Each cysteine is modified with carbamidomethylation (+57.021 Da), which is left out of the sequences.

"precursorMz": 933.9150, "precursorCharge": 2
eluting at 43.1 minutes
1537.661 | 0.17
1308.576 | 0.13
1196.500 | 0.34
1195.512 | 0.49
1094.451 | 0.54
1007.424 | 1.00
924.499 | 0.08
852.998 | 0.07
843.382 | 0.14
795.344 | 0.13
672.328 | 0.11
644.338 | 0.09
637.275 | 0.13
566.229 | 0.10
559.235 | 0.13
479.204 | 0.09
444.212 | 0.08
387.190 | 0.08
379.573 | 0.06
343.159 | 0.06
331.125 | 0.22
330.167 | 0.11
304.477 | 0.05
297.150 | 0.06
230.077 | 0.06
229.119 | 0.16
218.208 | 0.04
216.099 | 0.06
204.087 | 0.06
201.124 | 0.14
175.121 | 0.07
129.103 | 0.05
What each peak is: 175.121 [y1]; 479.204 [y4]; 566.229 [y5]; 637.275 [y6]; 795.344 [y8]; 1007.424 [y10]; 1094.451 [y11]; 1195.512 [y12]; 1308.576 [y13]; 1537.661 [y16]; 229.119 [b2]; 330.167 [b3]; 387.190 [b4]; 444.212 [b5]; 559.235 [b6]; 672.328 [b7]; 201.124 [a2]; 216.099 [int TGG]; 230.077 [int GGD]; 331.125 [int TGGD]
Sequence: DLTGGDLTSPDASASSCGR - 99%
Calculated mass: 1865.8061 Da
Mass error: +5.0 ppm
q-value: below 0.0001
Source protein: Neurabin-1 (Ppp1r9a, H3BJD6)
Location: 364-382
Precursor neutral mass: 1865.815 Da
Residues whose order the peaks leave open: D1-L2, P10-D11, A12-S13, S16-G18

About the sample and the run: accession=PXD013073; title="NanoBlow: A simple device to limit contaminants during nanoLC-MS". Sample origin: Mus musculus. The sample: material: brain tryptic digest; dose: 100 ng peptide injected. The protein sample was treated with trypsin for digestion. These are HCD spectra acquired on Q Exactive.